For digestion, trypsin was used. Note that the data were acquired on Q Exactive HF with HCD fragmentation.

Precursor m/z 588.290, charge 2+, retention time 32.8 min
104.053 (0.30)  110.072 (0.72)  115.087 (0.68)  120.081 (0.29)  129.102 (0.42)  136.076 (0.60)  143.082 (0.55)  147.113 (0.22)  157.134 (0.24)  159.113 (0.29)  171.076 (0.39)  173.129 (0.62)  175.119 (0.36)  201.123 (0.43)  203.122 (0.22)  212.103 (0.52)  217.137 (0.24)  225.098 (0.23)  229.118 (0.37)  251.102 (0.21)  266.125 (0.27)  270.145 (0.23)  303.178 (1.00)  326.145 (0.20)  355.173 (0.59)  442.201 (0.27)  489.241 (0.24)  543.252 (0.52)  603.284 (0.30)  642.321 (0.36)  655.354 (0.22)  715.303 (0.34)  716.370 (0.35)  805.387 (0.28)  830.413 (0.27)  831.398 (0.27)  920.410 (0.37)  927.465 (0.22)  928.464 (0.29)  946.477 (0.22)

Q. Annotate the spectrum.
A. 355.173 y3+; 442.201 y4+; 543.252 y5+; 642.321 y6+; 805.387 y7+; 920.410 y8+; 143.082 b2+; 115.087 a2+; 326.145 internal-TSH; 110.072 Imm-H; 136.076 Imm-Y

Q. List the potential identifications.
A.
- AAIDYVTSHQA, very strong

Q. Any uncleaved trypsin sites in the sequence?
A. No missed sites.

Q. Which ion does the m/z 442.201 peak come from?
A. m/z 442.201 is identified as y4+, representing the last 4 residues (SHQA), charge 1+.

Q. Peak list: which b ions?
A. b2.

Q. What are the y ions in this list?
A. y3, y4, y5, y6, y7 and y8.